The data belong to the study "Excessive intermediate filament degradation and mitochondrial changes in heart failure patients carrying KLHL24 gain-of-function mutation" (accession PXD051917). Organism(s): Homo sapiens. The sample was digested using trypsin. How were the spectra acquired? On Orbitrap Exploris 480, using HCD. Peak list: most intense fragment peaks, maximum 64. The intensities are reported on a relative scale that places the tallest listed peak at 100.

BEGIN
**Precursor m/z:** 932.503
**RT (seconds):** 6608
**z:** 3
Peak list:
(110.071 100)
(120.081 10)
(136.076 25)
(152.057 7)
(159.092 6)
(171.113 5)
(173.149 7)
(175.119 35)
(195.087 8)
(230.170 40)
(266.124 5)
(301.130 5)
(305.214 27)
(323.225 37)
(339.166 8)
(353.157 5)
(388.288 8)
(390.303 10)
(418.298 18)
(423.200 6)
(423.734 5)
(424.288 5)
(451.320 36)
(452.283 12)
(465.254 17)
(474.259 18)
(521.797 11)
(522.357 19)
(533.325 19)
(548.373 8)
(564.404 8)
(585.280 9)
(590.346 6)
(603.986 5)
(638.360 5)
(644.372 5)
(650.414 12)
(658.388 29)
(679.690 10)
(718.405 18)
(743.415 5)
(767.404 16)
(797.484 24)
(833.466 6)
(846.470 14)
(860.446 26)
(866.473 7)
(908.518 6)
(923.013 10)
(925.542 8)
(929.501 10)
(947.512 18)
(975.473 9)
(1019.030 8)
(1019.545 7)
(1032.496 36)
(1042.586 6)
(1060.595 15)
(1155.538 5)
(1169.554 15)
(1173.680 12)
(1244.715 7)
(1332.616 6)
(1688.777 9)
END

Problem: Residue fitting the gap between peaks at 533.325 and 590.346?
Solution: For a gap of 57.021, the match is glycine (G), with residue mass 57.021.

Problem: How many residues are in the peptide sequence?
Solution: 19 amino acid residues.

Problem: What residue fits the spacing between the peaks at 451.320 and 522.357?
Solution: Between the peaks lies a gap of 71.037, matching alanine (A), for which the residue mass is 71.037.

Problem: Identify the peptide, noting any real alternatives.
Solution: [+304.2071]-IDGQQTIIAC[+57.0215]IESHQFQAK[+304.2071] (prob. 0.99)

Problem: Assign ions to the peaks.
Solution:
110.071 → immonium H
451.320 → y1
305.214 → cleaved tag
797.484 → y4
533.325 → b2
522.357 → y2
718.405 → b4
947.512 → b6
418.298 → b1
1060.595 → b7
846.470 → b5
650.414 → y3
1173.680 → b8
120.081 → immonium F
929.501 → b6-H2O
390.303 → a1
925.542 → y5
1244.715 → b9
1042.586 → b7-H2O
908.518 → y5-NH3
590.346 → b3
353.157 → int SHQ
266.124 → int HQ

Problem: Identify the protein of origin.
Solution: F-actin-capping protein subunit alpha-2 (CAPZA2, P47755), residues 148 to 166.

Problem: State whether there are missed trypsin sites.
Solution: None.